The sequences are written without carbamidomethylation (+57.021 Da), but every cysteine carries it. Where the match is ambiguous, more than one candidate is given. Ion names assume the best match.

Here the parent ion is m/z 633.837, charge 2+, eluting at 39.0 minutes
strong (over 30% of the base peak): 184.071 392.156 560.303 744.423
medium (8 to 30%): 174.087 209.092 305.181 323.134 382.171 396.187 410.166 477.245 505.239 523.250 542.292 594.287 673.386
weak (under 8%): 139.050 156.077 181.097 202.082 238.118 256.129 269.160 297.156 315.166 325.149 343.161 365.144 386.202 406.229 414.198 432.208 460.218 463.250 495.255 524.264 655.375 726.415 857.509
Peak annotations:
305.181	y3 +SAK
406.229	y4 +T
463.250	y5 +G
560.303	y6 +P
673.386	y7 +L
744.423	y8 +A
857.509	y9 +I
209.092	b2 +(pyro)-QP
323.134	b3 +N
410.166	b4 +S
523.250	b5 +I
594.287	b6 +A
542.292	y6-H2O
655.375	y7-H2O
726.415	y8-H2O
392.156	b4-H2O
505.239	b5-H2O
181.097	a2
382.171	a4
495.255	a5
174.087	int NS-CO
184.071	int NS-H2O
202.082	int NS
238.118	int PGT-H2O
256.129	int PGT
297.156	int NSI-H2O
315.166	int NSI
343.161	int PGTS
386.202	int NSIA
414.198	int PGTSA
Potential peptides:
  (pyro)-QPNSIALPGTSAK, probability 0.99
Theoretical neutral mass: 1265.6616 Da
Matched intensity: 88%
Species: Homo sapiens
Observed mass: 1265.659 Da
Order taken from the database: Q1-P2, S11-K13

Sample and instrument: The sample under study is from Homo sapiens. Fragmented by HCD.